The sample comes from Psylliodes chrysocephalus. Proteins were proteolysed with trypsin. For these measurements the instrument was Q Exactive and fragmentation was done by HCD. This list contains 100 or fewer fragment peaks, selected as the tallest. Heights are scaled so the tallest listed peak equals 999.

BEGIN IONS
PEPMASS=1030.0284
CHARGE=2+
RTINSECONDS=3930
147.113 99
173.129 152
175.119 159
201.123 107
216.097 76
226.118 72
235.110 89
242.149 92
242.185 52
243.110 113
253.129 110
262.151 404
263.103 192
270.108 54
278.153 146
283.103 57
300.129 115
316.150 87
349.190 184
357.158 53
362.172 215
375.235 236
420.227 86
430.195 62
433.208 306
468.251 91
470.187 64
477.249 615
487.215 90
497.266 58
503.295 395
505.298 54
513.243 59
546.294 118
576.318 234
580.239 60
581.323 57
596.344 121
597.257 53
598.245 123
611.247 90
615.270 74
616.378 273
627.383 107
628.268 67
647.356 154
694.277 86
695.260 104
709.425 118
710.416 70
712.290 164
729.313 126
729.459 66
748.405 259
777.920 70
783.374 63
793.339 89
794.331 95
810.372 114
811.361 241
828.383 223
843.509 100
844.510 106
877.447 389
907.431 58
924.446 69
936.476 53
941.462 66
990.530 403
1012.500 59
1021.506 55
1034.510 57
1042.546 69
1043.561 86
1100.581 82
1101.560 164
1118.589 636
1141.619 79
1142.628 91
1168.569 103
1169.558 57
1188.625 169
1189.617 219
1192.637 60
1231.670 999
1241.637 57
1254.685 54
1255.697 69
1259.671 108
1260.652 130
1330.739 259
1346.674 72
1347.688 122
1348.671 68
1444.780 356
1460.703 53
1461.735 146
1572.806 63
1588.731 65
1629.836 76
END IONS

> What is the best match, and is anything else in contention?
1. SLDNGQNVIQLETAVGAAMK (prob. 99%)

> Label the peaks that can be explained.
y1 at 147.113, a2 at 173.129, b2 at 201.123, internal IQ at 242.149, internal QN at 243.110, y2 at 278.153, internal NGQ at 300.129, b3 at 316.150, y3 at 349.190, y4 at 420.227, b4 at 430.195, b5-NH3 at 470.187, y5 at 477.249, b5 at 487.215, y6 at 576.318, b6-H2O at 597.257, b6-NH3 at 598.245, b6 at 615.270, y7 at 647.356, b7-NH3 at 712.290, b7 at 729.313, y8 at 748.405, y15-H2O(2+) at 777.920, b8-H2O at 810.372, b8-NH3 at 811.361, b8 at 828.383, y9 at 877.447, b9-NH3 at 924.446, b9 at 941.462, y10 at 990.530, parent-NH3(2+) at 1021.506, y11-H2O at 1100.581, y11-NH3 at 1101.560, y11 at 1118.589, y12 at 1231.670, y13 at 1330.739, y14 at 1444.780

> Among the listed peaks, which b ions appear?
b2, b3, b4, b5, b6, b7, b8 and b9.

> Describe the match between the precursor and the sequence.
Computed m/z 1030.0281, giving +0.3 ppm error.